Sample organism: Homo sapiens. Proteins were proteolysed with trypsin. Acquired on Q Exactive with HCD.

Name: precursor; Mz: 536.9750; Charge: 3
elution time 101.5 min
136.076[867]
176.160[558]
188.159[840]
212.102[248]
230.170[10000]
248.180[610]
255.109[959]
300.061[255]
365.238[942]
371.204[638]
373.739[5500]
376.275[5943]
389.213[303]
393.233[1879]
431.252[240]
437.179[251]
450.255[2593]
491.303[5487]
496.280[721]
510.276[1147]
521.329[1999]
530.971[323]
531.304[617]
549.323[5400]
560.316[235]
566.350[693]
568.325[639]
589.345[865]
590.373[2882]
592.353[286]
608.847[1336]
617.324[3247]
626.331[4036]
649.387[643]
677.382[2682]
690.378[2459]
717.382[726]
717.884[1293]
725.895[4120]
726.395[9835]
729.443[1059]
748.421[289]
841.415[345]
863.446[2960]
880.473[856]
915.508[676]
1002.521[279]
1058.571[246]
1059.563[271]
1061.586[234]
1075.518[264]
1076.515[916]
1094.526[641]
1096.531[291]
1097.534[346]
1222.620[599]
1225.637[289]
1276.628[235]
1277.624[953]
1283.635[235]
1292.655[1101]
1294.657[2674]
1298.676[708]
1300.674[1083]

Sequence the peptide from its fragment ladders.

Taking the precursor at m/z 536.9750 with its charge of 3+, we get a neutral mass of 1607.903 Da.

The y ladder begins at 19.018 (water plus a proton) and is read from the C-terminus:
y1 376.275: +357.257 = K(+229.16)
y2 491.303: +115.028 = D
y3 590.373: +99.070 = V
Between the last y ion and the whole peptide (MH+): 1018.54 = a gap, not read here

b ladder, starting at 1.007 for a proton, read from the N-terminus:
b1 393.233: +392.226 = Y with the terminal +229.16
b2 450.255: +57.022 = G
b3 549.323: +99.068 = V
b4 677.382: +128.059 = Q
b5 748.421: +71.039 = A
b6 863.446: +115.025 = D

Joining the ladders at b 863.446 and y 590.373: 156.10 = R

Match = [+229.1629]-YGVQADRVDK[+229.1629], mass (calc.) = 1607.904 Da.

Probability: 99%
What each peak is:
136.08  imm. Y
230.17  whole tag
365.24  a1
371.20  internal DRV
373.74  y4²⁺
376.28  y1
393.23  b1
431.25  y5²⁺
450.26  b2
491.30  y2
510.28  b7²⁺
521.33  a3
530.97  prec-H2O³⁺
531.30  prec-NH3³⁺
549.32  b3
590.37  y3
608.85  y9²⁺
617.32  b9²⁺
649.39  a4
677.38  b4
729.44  y4-NH3
748.42  b5
863.45  b6
915.51  y6-NH3
1002.52  b7-NH3